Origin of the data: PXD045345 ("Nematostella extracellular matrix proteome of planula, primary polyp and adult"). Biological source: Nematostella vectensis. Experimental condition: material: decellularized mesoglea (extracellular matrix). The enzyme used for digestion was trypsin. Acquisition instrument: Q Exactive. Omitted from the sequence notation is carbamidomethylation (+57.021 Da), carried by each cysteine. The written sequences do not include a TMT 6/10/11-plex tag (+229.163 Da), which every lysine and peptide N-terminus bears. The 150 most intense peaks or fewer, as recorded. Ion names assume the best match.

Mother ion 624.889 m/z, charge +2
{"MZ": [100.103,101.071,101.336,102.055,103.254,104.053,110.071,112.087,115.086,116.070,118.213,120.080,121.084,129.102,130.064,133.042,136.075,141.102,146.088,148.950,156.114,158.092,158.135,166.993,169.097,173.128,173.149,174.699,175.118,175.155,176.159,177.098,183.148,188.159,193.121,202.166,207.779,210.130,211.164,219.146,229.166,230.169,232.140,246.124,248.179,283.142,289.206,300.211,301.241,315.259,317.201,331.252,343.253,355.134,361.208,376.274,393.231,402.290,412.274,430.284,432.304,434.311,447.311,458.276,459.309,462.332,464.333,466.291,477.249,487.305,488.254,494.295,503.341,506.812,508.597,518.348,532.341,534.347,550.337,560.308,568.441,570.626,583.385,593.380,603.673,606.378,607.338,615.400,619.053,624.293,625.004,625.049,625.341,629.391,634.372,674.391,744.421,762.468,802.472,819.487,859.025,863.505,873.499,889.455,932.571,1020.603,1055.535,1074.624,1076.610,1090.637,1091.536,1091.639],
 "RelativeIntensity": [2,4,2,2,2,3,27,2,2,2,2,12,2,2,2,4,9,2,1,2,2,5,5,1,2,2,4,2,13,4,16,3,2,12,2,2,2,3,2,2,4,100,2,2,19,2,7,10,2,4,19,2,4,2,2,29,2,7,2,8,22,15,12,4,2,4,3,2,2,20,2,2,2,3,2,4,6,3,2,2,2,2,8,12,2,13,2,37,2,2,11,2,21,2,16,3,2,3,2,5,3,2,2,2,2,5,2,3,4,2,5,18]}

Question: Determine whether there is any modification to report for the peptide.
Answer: No, nothing to report.

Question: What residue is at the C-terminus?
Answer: K, lysine.

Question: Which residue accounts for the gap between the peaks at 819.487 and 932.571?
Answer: Spacing 113.084 -> leucine or isoleucine (L/I), residue mass 113.084.

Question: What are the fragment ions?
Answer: 120.080 [F immonium] | 121.084 [F immonium 13C] | 230.169 [tag ion] | 289.206 [a1] | 317.201 [b1] | 376.274 [y1] | 402.290 [a2] | 412.274 [b2-H2O] | 430.284 [b2] | 447.311 [y2] | 458.276 [y7-NH3(2+)] | 459.309 [a3] | 487.305 [b3] | 518.348 [y3] | 606.378 [a4] | 615.400 [y4] | 634.372 [b4] | 762.468 [y5] | 819.487 [y6] | 873.499 [b7] | 932.571 [y7]

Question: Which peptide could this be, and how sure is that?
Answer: SLGFPAAK
Est. probability: 99%

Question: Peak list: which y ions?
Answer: y1, y2, y3, y4, y5, y6 and y7.